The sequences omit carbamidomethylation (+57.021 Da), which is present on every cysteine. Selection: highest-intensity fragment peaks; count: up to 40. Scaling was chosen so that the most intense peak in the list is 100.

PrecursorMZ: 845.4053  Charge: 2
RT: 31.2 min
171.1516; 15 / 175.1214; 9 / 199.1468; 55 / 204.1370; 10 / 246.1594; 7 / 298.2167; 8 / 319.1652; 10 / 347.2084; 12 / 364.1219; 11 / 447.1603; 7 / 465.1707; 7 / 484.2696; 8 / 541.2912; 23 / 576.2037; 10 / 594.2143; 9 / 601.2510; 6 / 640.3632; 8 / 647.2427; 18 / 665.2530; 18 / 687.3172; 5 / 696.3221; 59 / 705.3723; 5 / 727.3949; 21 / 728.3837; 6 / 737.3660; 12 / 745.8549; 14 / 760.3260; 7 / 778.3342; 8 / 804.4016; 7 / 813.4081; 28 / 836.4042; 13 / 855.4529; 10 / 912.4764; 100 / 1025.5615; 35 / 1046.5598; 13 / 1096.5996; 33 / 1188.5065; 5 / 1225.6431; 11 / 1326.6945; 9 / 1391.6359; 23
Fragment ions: 175.1214 y1; 246.1594 y2; 347.2084 y3; 364.1219 b3; 447.1603 b4-H2O; 465.1707 b4; 484.2696 y4; 541.2912 y5; 576.2037 b5-H2O; 594.2143 b5; 601.2510 b6-CH4SO; 640.3632 y6; 647.2427 b6-H2O; 665.2530 b6; 705.3723 y14-CH4SO²⁺; 727.3949 y7; 737.3660 y14²⁺; 760.3260 b7-H2O; 778.3342 b7; 813.4081 prec-CH4SO²⁺; 836.4042 prec-H2O²⁺; 855.4529 y8; 912.4764 y9; 1025.5615 y10; 1096.5996 y11; 1225.6431 y12; 1326.6945 y13
Proposed peptide: TDM(+15.99)TEAIGQSVGHTAR (confidence 99%)
Modified residues: oxidation on M3 | Chemical formula: C67H112N22O27S | Calculated mass: 1688.7788 Da | Cleavages seen: 14 of 15 | Neutral mass: 1688.796 Da | Residues the ladder does not order: T1-D2

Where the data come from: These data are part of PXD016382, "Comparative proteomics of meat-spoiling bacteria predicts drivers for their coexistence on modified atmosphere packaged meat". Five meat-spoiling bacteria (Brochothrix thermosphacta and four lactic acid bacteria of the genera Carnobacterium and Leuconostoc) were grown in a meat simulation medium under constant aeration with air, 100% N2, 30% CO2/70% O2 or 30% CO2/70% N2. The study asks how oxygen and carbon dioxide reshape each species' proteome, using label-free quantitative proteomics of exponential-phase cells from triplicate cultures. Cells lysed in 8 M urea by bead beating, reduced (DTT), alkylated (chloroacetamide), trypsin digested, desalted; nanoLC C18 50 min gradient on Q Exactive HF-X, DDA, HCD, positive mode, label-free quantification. Recorded for this sample: material: bacterial cells; medium: meat simulation medium; time: exponential growth phase. Enzyme used for proteolysis: trypsin. The fragmentation method was HCD, and the measurements were made on Q Exactive HF-X.